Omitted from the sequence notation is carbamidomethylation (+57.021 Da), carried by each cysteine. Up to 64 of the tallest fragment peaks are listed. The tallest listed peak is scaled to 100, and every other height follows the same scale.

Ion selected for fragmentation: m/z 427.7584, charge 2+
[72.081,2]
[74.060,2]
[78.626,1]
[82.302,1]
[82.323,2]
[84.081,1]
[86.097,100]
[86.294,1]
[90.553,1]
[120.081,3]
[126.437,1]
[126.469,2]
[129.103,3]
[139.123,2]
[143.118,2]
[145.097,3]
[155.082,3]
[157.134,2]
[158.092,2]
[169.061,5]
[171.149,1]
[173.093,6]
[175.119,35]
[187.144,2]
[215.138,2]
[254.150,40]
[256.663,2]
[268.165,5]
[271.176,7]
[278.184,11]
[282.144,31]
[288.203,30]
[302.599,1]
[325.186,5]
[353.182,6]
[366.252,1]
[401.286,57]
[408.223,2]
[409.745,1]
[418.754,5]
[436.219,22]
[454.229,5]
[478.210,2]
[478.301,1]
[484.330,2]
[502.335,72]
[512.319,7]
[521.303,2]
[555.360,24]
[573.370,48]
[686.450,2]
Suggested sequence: (pyro)-QGIATLLR
Certainty: secure
Close rivals: -
Modifications: cyclisation to pyroglutamate on the N-terminus
Elemental formula: C38H67N11O11
Precursor error: +0.1 ppm
Bond coverage: 6 of 7
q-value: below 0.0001
Peaks accounted for: 74.060 immonium T | 86.097 immonium L/I | 145.097 int. AT-CO | 155.082 int. AT-H2O | 158.092 y1-NH3 | 169.061 b2 | 173.093 int. AT | 175.119 y1 | 187.144 int. TL-CO | 215.138 int. TL | 254.150 a3 | 271.176 y2-NH3 | 278.184 y5-H2O(2+) | 282.144 b3 | 288.203 y2 | 325.186 a4 | 353.182 b4 | 401.286 y3 | 418.754 precursor-H2O(2+) | 436.219 b5-H2O | 454.229 b5 | 502.335 y4 | 555.360 y5-H2O | 573.370 y5 | 686.450 y6

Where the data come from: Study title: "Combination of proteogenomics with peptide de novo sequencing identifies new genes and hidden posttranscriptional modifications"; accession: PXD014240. Origin (species): Sordaria macrospora. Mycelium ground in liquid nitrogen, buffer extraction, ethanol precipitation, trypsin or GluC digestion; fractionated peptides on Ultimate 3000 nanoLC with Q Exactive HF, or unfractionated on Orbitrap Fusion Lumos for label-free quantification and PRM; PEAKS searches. The sample: strain: R19027 (wild type); genotype: wild type; genome: PRJNA391581; material: mycelium; time: 7 days; medium: BMM liquid medium; method: trypsin digestion, pH 8. The proteins underwent trypsin digestion.